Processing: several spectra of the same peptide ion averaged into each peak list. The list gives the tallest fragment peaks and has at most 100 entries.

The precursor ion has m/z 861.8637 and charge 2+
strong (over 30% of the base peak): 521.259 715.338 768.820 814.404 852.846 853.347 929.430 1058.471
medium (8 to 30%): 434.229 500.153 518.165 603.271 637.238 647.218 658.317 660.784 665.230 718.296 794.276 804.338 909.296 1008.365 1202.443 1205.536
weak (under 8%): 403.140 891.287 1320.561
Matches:
1) DATDDFEDVGHSSTAR: 0.99
Modifications: none
Bonds covered: 12 of 15
Order taken from the database: S13-R16
Ions assigned: y4 (434.229), y5 (521.259), y6 (658.317), y7 (715.338), y8 (814.404), y9 (929.430), y10 (1058.471), y11 (1205.536), y11 2+ (603.271), y12 (1320.561), y12 2+ (660.784), y13 2+ (718.296), y14 2+ (768.820), y15 2+ (804.338), b4 (403.140), b5 (518.165), b6 (665.230), b7 (794.276), b8 (909.296), b9 (1008.365), b11 (1202.443), b5-H2O (500.153), b6-H2O (647.218), b8-H2O (891.287), a6 (637.238), prec-H2O 2+ (852.846), prec-H2O 2+ isotope (853.347)

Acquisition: Source organism: Zea mays. Tandem mass spectra were obtained by CID.